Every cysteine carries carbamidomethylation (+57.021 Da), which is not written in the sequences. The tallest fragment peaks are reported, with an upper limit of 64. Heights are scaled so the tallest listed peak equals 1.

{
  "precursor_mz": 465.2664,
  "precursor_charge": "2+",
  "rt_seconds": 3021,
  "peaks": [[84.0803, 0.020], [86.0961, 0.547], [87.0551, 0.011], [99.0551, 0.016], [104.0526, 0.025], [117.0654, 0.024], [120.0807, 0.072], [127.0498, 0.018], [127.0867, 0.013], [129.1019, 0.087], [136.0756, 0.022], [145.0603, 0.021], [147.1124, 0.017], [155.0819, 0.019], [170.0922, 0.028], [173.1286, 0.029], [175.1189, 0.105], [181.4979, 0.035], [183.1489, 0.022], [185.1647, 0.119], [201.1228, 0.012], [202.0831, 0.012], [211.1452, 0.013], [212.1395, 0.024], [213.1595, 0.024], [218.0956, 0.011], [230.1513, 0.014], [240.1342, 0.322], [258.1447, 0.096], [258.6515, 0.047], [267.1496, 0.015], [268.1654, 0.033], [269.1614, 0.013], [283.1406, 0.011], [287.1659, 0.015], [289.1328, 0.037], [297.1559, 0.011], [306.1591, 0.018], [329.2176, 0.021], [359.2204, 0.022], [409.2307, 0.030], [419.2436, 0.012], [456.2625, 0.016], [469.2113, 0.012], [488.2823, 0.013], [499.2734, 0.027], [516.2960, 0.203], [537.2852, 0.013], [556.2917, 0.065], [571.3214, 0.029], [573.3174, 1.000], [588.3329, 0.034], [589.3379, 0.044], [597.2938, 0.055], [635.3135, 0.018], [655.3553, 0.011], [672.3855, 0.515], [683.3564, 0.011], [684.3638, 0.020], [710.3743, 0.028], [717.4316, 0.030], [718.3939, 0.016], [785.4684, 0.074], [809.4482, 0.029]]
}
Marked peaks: y1 +R (175.1189), y2 +M (306.1591), y3 +I (419.2436), y4 +P (516.2960), y4++ (258.6515), y5 +G (573.3174), y5++ (287.1659), y6 +V (672.3855), y7 +L (785.4684), b2 +GS (145.0603), b3 +L (258.1447), y2-NH3 (289.1328), y4-NH3 (499.2734), y5-NH3 (556.2917), y6-NH3 (655.3553), b2-H2O (127.0498), b3-H2O (240.1342), a2 (117.0654), a3 (230.1513), p-H2O++ (456.2625), internal GP-CO (127.0867), internal GP (155.0819), internal SL-CO (173.1286), internal PI-CO (183.1489), internal LV-CO (185.1647), internal SL (201.1228), internal PI (211.1452), internal LV (213.1595), internal GPI (268.1654), imm. L/I (86.0961), imm. M (104.0526)
Rank 1: GSLVGPIMR
Probability correct: 99%
Formula: C40H72N12O11S
Calculated monoisotopic mass: 928.5164 Da
Error: +2.0 ppm
Matched intensity: 81%
Protein: Formin FRM1 (FRM1, S8F5G6)
Position in protein: 763-771
Neutral mass: 928.518 Da
Order not fixed by the main ion series: G1-S2
Probable co-eluting peptide: EGVNSVVIGMPHR (3+, m/z 465.58): y3 (409.2307), y5 (597.2938), y6 (710.3743), y7 (809.4482)

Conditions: This one is from Toxoplasma gondii ME49. Sample conditions: strain: ME49; extract: in-gel tryptic digest. Protease used: trypsin. Acquisition instrument: Orbitrap Eclipse.